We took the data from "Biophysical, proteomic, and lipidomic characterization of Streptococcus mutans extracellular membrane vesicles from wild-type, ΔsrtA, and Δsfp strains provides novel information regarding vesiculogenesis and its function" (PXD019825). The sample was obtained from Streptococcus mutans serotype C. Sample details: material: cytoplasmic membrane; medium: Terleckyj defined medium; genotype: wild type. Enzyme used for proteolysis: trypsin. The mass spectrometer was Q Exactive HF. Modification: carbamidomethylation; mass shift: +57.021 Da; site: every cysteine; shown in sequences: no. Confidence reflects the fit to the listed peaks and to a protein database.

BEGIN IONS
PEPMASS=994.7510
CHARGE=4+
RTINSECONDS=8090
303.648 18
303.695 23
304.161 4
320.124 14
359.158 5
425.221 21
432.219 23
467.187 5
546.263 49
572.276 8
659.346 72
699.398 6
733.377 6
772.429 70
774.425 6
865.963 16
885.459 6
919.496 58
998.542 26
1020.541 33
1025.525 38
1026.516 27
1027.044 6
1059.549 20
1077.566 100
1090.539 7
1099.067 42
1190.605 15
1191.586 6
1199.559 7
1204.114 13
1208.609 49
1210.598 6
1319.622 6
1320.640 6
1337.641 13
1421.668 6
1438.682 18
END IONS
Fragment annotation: 304.16: y2; 432.22: y4; 546.26: y5; 659.35: y6; 772.43: y7; 919.50: y8; 1020.54: y9; 1077.57: y10; 1208.61: y11; 1337.64: y12; 1438.68: y13; 699.40: b6; 885.46: b8; 998.54: b9; 865.96: b15^2+; 1025.53: b18^2+; 1099.07: b19^2+; 1204.11: b21^2+; 1059.55: y10-H2O; 1190.61: y11-H2O; 1191.59: y11-NH3; 1319.62: y12-H2O; 1320.64: y12-NH3; 1421.67: y13-NH3; 1090.54: b19-NH3^2+; 320.12: internal FGD; 359.16: internal TQE; 572.28: internal PLMTE
Putative IDs:
1. LINKETGEIKTQEVFFGDFPLMTEMGTFIINGAER: 99%
PTMs: none; Formula: C179H279N43O55S2; Theoretical neutral mass: 3974.9798 Da; Explained intensity: 85%; Bonds covered: 18 of 34; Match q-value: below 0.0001; Protein: DNA-directed RNA polymerase subunit beta (rpoB, Q8DS46); Protein positions: 98-132